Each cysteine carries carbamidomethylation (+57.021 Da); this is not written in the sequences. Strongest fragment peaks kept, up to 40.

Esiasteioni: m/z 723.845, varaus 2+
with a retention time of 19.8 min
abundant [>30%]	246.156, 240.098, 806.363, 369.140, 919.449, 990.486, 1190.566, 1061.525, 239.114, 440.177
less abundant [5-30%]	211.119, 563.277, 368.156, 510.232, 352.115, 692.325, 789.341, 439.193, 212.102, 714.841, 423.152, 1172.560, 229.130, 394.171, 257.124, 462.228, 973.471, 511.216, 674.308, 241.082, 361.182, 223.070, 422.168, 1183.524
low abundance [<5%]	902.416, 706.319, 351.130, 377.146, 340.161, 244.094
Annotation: y2 (246.156), y3 (361.182), y4 (462.228), y5 (563.277), y6 (692.325), y7 (806.363), y8 (919.449), y9 (990.486), y10 (1061.525), y11 (1190.566), b2 (257.124), y6-H2O (674.308), y7-NH3 (789.341), y8-NH3 (902.416), y11-H2O (1172.560), b2-H2O (239.114), b2-NH3 (240.098), b3-H2O (368.156), b3-NH3 (369.140), b4-H2O (439.193), b4-NH3 (440.177), b5-H2O (510.232), b5-NH3 (511.216), b11-H2O (1183.524), a2 (229.130), prec-H2O(2+) (714.841), int. NE (244.094)
Top hit: QQEAAINETTDAR - 99%
Mods: none
Formula: C57H95N19O25
Intensity explained: 87%
Backbone bonds with an ion: 10 of 12
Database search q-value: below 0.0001
Protein's organism: Leishmania mexicana
Precursor neutral mass: 1445.675 Da
Residues whose order the peaks leave open: A12-R13

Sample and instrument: The sample comes from Leishmania mexicana MHOM/GT/2001/U1103. Sample conditions: strain: MHOM/GT/2001/U1103 Cas9 T7; material: flagellar skeletons (axonemes) of promastigotes; genotype: parental (Cas9 T7); extract: detergent- and salt-insoluble flagellar skeleton fraction. The proteins underwent trypsin digestion. These are HCD spectra acquired on Q Exactive.